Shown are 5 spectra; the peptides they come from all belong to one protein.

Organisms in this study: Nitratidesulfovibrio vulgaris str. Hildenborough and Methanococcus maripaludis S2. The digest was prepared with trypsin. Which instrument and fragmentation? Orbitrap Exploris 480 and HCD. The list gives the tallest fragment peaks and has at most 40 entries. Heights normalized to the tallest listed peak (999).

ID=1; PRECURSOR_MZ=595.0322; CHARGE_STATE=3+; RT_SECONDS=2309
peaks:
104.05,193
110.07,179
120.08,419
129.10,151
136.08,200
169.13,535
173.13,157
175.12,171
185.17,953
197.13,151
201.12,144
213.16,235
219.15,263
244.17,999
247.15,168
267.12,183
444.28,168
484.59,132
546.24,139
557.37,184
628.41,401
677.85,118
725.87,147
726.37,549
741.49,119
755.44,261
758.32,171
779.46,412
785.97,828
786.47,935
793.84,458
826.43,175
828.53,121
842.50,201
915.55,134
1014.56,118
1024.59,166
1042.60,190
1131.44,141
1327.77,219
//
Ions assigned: y2+ 244.17; a2+ 185.17; y15++ 13C 786.47; y15++ 785.97; y6+ 628.41; b7+ 755.44; b2+ 213.16; y16++ 842.50; b10+ 1042.60; y5+ 557.37; y4+ 444.28; b10-H2O+ 1024.59; IS-CO internal 173.13; y1-H2O+ 129.10; IS internal 201.12; y9+ 915.55; y7+ 741.49
Possible peptides:
* VISLRGEISSLAISIPK (confidence 99%)

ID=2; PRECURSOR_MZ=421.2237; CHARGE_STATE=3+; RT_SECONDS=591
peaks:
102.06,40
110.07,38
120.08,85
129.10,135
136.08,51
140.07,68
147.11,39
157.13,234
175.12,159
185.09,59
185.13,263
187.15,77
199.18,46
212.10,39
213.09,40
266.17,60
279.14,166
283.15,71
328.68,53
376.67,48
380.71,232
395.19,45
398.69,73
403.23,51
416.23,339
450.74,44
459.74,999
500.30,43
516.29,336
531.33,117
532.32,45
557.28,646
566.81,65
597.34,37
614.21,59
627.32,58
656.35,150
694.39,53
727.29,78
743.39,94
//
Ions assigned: y9++ 459.74; y8++ 416.23; y10++ 516.29; y7++ 380.71; y1+ 175.12; y7-NH3+ 743.39; y11++ 566.81; y4++ 266.17; y9-H2O++ 450.74; b2-H2O+ 213.09; a1+ 102.06
Possible peptides:
* ETLSAGGDRVTR (confidence 99%)

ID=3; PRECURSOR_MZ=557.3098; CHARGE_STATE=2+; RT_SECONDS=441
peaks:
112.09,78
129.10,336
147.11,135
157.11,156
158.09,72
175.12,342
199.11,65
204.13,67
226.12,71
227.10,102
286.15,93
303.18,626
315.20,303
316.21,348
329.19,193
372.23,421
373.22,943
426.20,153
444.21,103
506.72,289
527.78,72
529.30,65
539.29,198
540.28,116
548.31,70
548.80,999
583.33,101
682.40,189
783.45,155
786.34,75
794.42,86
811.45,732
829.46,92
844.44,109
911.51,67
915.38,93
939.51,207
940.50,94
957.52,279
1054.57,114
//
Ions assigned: precursor-NH3++ 548.80; b7+ 811.45; y2+ 303.18; y1+ 175.12; y8+ 957.52; b8+ 939.51; b6+ 682.40; y1-H2O+ 157.11; a7+ 783.45; b5+ 583.33; y8-NH3+ 940.50; y2-NH3+ 286.15; y7+ 829.46; b7-NH3+ 794.42; imm. R-NH3 112.09; y1-NH3+ 158.09; precursor-H2O++ 548.31; a8+ 911.51
Possible peptides:
* RQQVAVEQR (confidence 90%)

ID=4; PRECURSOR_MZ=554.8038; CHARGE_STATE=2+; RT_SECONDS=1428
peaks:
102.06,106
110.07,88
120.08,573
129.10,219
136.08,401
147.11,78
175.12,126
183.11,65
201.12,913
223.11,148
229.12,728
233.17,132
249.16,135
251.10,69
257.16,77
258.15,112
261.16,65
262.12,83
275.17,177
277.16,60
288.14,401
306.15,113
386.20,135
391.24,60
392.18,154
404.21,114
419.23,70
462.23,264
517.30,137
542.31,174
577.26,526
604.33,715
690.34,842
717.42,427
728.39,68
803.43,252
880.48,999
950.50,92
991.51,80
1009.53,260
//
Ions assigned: y7+ 880.48; a2+ 201.12; b2+ 229.12; y5+ 604.33; y6+ 717.42; imm. Y 136.08; y8+ 1009.53; y1-H2O+ 129.10; y2+ 275.17; b3+ 392.18; y4+ 517.30; YL-CO internal 249.16; y3-H2O+ 386.20; y3+ 404.21; y2-NH3+ 258.15; imm. E 102.06; y8-H2O+ 991.51; y1+ 147.11; y2-H2O+ 257.16; YL internal 277.16
Possible peptides:
* VEYLSLEQK (confidence 99%)

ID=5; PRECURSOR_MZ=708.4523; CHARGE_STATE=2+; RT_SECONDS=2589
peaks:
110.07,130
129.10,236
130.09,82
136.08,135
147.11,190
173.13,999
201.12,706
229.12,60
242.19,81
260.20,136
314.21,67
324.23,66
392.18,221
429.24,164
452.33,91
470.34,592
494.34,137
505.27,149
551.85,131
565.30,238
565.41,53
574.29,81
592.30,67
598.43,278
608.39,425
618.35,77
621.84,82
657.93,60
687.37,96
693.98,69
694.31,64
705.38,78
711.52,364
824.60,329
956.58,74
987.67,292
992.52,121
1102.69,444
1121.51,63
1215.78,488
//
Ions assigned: a2+ 173.13; b2+ 201.12; y4+ 470.34; y10+ 1215.78; y9+ 1102.69; y10++ 608.39; y6+ 711.52; y7+ 824.60; y8+ 987.67; y5+ 598.43; y1-H2O+ 129.10; LDY internal 392.18; y1+ 147.11; b4+ 429.24; LDYL internal 505.27; y8++ 494.34; y2+ 260.20; imm. Y 136.08; y9++ 551.85; b6-H2O+ 687.37; y4-H2O+ 452.33; y1-NH3+ 130.09; y2-H2O+ 242.19; b5-H2O+ 574.29; b6+ 705.38; b3+ 314.21; b5+ 592.30; PIL internal 324.23; LD internal 229.12; y11++ 657.93
Possible peptides:
* TVLDYLLKPILK (confidence 99%)

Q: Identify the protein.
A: Type I secretion membrane fusion protein, HlyD family (DVU_1018, Q72DB1, Nitratidesulfovibrio vulgaris).

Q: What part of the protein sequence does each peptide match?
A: RQQVAVEQR (146-154), VEYLSLEQK (203-211), VISLRGEISSLAISIPK (212-228), ETLSAGGDRVTR (267-278), TVLDYLLKPILK (409-420).

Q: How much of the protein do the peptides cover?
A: In residues: 59 of 429, or 14%.